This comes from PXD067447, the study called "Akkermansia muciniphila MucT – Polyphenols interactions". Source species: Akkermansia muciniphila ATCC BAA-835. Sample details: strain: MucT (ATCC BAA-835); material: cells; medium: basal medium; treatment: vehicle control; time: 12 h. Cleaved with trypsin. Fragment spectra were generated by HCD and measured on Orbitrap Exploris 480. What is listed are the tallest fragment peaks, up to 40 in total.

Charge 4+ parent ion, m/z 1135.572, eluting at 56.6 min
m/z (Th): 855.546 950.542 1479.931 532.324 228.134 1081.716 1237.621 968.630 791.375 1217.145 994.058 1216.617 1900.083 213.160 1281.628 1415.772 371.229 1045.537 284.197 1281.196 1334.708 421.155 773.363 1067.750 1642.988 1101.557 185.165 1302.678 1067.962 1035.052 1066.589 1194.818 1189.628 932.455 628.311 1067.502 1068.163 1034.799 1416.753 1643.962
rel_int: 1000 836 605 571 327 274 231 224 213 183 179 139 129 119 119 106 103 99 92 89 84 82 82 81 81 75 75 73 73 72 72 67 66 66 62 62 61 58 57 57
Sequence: LNEFYRDLSVPEETDGLEGEDAPIIRLVQQMLTDAFKMR
Conf.: 60%
Runners-up: anything else, 40%
Measured neutral mass: 4538.259 Da
Assigned peaks: 228.134: b2, 1101.557: y29^3, 1237.621: b10
Apparently also in the isolation window: IVASPGCYPTSILLPLIPLFR/2 at m/z 1135.66, with 213.160: b2, 284.197: b3, 371.229: b4, 532.324: y4, 628.311: b7, 791.375: b8, 855.546: y7, 968.630: y8, 1081.716: y9, 1302.678: b13, 1479.931: y13, 1642.988: y14, 1900.083: y17